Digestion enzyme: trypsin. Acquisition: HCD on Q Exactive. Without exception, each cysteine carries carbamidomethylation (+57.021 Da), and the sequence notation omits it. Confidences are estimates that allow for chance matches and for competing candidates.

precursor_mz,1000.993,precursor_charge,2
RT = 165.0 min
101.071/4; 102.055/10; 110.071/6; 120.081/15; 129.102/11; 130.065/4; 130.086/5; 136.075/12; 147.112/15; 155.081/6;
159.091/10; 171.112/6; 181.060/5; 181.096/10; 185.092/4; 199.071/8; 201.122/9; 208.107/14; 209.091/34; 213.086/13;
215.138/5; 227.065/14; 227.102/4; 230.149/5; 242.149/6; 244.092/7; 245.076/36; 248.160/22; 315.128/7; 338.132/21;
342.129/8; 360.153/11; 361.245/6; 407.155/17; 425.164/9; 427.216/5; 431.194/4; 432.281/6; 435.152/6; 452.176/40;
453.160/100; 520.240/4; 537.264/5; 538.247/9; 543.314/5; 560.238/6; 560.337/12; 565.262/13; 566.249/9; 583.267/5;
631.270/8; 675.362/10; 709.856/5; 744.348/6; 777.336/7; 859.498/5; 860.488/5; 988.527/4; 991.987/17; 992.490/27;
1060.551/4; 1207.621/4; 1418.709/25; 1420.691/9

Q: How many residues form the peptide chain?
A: Its length is 18 residues.

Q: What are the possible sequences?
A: QPEDIPDFAEAIDQALTK
Conf.: 0.99
Other candidates: none

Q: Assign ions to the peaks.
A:
453.160 → b4-NH3+
452.176 → b4-H2O+
245.076 → internal ED
209.091 → b2-NH3+
992.490 → p-NH3++
1418.709 → y13+
248.160 → y2+
338.132 → b3-NH3+
991.987 → p-H2O++
120.081 → imm(F)
147.112 → y1+
227.065 → internal ED-H2O
208.107 → b2-H2O+
565.262 → b5-H2O+
213.086 → internal PD
560.337 → y5+
129.102 → y1-H2O+
360.153 → internal PDF
675.362 → y6+
102.055 → imm(E)
566.249 → b5-NH3+
631.270 → internal PDFAEA
342.129 → internal PED
244.092 → internal DQ
315.128 → internal DQA
777.336 → b7-H2O+
432.281 → y4+
361.245 → y3+
215.138 → internal LT
709.856 → y13++
583.267 → b5+
859.498 → y8+
230.149 → y2-H2O+
130.086 → y1-NH3+
543.314 → y5-NH3+
101.071 → a1+
185.092 → internal PD-CO
988.527 → y9+
431.194 → internal PDFA
227.102 → internal PE

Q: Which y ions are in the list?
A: y1, y2, y3, y4, y5, y6, y8, y9 and y13.